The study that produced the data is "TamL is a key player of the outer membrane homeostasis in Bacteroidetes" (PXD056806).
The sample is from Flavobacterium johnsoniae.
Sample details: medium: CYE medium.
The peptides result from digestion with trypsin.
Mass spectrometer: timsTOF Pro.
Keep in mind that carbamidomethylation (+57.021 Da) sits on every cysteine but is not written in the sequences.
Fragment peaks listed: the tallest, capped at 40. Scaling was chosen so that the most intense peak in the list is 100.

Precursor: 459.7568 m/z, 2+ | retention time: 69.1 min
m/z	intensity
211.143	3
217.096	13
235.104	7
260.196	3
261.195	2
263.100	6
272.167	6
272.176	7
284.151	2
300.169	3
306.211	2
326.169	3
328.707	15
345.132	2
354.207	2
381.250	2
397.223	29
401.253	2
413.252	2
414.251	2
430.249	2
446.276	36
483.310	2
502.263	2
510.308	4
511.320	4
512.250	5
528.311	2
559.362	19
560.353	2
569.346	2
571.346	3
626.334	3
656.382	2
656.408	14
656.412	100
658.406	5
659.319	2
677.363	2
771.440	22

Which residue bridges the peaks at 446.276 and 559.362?
Observed 113.086, residue mass 113.084, matched to leucine or isoleucine (L/I).

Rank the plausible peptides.
FDPIWLK - 0.99

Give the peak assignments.
656.412 (y5), 446.276 (y3), 397.223 (int. PIW), 771.440 (y6), 559.362 (y4), 328.707 (y5++), 272.176 (int. IW-CO), 235.104 (a2), 263.100 (b2), 512.250 (int. DPIW), 510.308 (int. PIWL), 326.169 (int. DPI), 300.169 (int. IW), 211.143 (int. PI), 260.196 (y2), 659.319 (b5), 413.252 (int. IWL)